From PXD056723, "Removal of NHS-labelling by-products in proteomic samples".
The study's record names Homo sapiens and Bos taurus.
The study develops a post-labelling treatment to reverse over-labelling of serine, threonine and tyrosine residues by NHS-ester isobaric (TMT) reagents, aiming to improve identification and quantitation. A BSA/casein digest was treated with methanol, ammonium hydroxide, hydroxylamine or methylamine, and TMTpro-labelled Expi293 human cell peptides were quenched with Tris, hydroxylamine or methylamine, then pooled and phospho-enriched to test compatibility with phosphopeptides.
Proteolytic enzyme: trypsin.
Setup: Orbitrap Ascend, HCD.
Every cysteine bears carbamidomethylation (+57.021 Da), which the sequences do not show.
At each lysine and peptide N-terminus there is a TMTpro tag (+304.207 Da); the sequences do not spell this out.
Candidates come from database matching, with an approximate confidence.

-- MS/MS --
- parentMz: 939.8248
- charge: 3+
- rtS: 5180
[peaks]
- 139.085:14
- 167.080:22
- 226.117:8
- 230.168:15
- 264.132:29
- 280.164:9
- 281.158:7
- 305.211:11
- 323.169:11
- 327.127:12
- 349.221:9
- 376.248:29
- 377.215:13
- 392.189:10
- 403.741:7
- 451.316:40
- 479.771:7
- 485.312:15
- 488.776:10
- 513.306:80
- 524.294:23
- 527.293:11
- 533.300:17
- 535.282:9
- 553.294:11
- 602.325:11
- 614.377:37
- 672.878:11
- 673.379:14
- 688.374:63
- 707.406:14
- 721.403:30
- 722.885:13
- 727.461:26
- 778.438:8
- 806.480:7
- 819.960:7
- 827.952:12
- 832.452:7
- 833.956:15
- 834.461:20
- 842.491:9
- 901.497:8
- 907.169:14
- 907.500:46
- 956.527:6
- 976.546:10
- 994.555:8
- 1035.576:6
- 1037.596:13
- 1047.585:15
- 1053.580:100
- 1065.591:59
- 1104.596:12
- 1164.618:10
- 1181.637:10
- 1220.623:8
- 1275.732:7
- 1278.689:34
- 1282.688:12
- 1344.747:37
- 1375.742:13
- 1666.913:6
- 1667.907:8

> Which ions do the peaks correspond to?
451.316 = y_1 +K | 614.377 = y_2 +Y | 727.461 = y_3 +L | 842.491 = y_4 +D | 956.527 = y_5 +N | 1053.580 = y_6 +P | 527.293 = y_6++ | 1181.637 = y_7 +Q | 1278.689 = y_8 +P | 1375.742 = y_9 +P | 688.374 = y_9++ | 376.248 = b_1 +A | 513.306 = b_2 +H | 707.406 = b_4 +PP | 806.480 = b_5 +V | 403.741 = b_5++ | 994.555 = b_7 +TS | 1065.591 = b_8 +A | 533.300 = b_8++ | 1275.732 = b_10 +PL | 1035.576 = y_6-H2O | 1164.618 = y_7-NH3 | 722.885 = y_10-H3PO4++ | 827.952 = y_12-H3PO4++ | 976.546 = b_7-H2O | 488.776 = b_7-H2O++ | 1047.585 = b_8-H2O | 524.294 = b_8-H2O++ | 1344.747 = b_11-H3PO4 | 672.878 = b_11-H3PO4++ | 721.403 = b_12-H3PO4++ | 1666.913 = b_14-H3PO4 | 833.956 = b_14-H3PO4++ | 485.312 = a_2 | 1037.596 = a_8 | 907.169 = precursor-H3PO4+++ | 226.117 = internal PQ | 323.169 = internal PPQ | 327.127 = internal PND | 553.294 = internal PPVTSA | 305.211 = cleaved tag | 673.379 = b_11-H3PO4++ M+1 | 834.461 = b_14-H3PO4++ M+1 | 1667.907 = b_14-H3PO4 M+1

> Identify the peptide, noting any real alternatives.
  AHPPVTSAPLS[+79.9663]PPQPNDLYK, very high

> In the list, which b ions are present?
b1, b2, b4, b5, b7, b8 and b10.